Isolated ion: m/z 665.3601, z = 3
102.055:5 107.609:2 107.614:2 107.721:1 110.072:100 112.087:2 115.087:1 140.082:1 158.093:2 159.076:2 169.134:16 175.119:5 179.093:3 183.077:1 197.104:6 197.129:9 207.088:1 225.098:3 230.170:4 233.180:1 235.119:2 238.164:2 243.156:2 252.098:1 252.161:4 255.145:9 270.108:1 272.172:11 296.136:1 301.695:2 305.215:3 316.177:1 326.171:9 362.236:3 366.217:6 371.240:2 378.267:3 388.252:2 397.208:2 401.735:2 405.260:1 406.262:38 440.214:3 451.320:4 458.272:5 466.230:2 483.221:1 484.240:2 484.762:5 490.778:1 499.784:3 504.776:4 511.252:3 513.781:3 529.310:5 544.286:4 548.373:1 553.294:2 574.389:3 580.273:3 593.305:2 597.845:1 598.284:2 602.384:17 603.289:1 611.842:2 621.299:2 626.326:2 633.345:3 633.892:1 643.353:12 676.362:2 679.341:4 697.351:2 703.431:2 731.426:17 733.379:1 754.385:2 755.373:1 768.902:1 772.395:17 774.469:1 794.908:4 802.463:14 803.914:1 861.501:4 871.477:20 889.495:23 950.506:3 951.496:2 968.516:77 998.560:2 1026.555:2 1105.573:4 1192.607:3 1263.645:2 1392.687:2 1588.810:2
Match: [+304.2071]-TPVEASHPVENASVPR [very high, 99%]
Modified residues: a TMTpro tag on the N-terminus | Bond coverage: 13 of 15 | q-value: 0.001 | From protein: Golgin subfamily A member 5 (GOLGA5, Q8TBA6) | Protein positions: 90-105 | Neutral mass: 1993.058 Da | Order not fixed by the main ion series: P2-V3, P8-V9
Assigned peaks:
- 110.072: imm H
- 968.516: y9
- 406.262: b1
- 889.495: b6
- 731.426: b4
- 772.395: y7
- 602.384: b3
- 169.134: int PV-CO
- 802.463: b5
- 643.353: y6
- 272.172: y2
- 255.145: y2-NH3
- 326.171: int PVE
- 197.129: int PV
- 197.104: int SH-CO
- 102.055: imm E
- 175.119: y1
- 529.310: y5
- 484.762: y9(2+)
- 458.272: y4
- 1105.573: y10
- 544.286: y10-H2O(2+)
- 861.501: a6
- 794.908: y15(2+)
- 504.776: b7-H2O(2+)
- 225.098: int SH
- 305.215: tag ion
- 513.781: b7(2+)
- 511.252: int PVENA
- 574.389: a3
- 1192.607: y11
- 378.267: a1
- 440.214: int PVEN
- 950.506: y9-H2O
- 397.208: int PVEA
- 1588.810: y15
- 951.496: y9-NH3
- 235.119: int HP
- 159.076: int AS
- 621.299: int PVEASH
- 611.842: b9(2+)
- 598.284: int PVENAS
- 553.294: y10(2+)
- 371.240: y3
- 1026.555: b7
- 1263.645: y12
- 998.560: a7
- 703.431: a4
- 158.093: y1-NH3
- 1392.687: y13
- 484.240: int PVEAS
- 754.385: y7-H2O
- 626.326: y6-NH3
- 112.087: imm R-NH3
- 676.362: b10(2+)
- 774.469: a5
- 207.088: int SH-H2O
- 296.136: int ASH
- 755.373: y7-NH3
- 733.379: b11(2+)
- 768.902: b12(2+)

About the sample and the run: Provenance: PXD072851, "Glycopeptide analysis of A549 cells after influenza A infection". Cells lysed in strong lysis buffer, trypsin digestion, TMT labelling, glycopeptide enrichment with phenylboronic acid beads (glyco proteome), off-line pre-fractionation, nano-LC-MS/MS on Orbitrap (Q Exactive Plus / Exploris 480). The digestion used trypsin. The method of fragmentation was HCD.